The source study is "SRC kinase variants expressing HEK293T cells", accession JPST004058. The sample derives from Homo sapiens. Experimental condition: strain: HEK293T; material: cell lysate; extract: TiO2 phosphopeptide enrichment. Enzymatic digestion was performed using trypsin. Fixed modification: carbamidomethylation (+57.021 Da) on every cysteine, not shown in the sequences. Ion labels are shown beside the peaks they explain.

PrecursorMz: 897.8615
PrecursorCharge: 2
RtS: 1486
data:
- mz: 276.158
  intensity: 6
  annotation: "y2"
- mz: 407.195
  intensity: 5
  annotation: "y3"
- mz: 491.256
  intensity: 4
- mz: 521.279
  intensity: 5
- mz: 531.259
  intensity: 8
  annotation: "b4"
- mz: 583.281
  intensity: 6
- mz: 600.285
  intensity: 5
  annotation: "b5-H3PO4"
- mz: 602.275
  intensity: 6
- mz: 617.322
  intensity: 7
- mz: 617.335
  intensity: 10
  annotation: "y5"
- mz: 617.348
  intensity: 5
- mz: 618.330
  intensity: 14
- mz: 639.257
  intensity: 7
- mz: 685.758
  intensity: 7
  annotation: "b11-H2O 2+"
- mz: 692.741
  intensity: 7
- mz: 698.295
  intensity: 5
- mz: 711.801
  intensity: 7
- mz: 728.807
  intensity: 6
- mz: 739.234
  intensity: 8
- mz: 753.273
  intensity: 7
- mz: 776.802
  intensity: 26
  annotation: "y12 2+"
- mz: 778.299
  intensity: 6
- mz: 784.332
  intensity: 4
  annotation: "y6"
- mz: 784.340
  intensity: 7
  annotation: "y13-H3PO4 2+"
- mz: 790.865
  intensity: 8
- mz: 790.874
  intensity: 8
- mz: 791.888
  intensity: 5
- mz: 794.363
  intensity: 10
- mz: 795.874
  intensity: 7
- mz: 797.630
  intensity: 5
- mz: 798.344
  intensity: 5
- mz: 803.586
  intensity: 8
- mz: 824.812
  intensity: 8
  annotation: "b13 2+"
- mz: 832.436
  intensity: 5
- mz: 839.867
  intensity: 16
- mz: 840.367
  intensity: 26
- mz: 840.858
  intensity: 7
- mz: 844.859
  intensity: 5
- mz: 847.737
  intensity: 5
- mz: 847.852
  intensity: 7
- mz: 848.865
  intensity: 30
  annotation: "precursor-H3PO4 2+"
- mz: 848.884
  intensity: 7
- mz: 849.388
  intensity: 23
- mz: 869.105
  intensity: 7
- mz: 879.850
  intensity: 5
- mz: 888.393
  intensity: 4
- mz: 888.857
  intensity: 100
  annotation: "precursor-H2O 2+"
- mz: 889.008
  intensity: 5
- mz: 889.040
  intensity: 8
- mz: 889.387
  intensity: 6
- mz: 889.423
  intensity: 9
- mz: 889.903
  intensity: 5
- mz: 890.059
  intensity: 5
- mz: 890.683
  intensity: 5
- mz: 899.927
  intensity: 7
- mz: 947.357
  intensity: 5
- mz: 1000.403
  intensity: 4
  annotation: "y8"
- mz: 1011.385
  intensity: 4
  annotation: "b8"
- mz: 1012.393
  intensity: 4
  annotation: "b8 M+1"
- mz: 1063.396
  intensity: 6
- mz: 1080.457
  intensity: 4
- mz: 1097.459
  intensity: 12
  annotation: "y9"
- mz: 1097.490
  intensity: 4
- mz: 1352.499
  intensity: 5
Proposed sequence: EIKCS(ph)PSES(ph)PLMEK
Confidence: high
Could also be: none
Molecular formula: C68H117N17O31P2S2 | Precursor mass error: +3.7 ppm | Backbone bonds with an ion: 9 of 13 | From protein: Sodium-dependent phosphate transporter 1 (SLC20A1, Q8WUM9) | Organism: Homo sapiens | Precursor neutral mass: 1793.708 Da | Order not shown by the fragments: E1-I2, K3-C4, S7-E8, P10-L11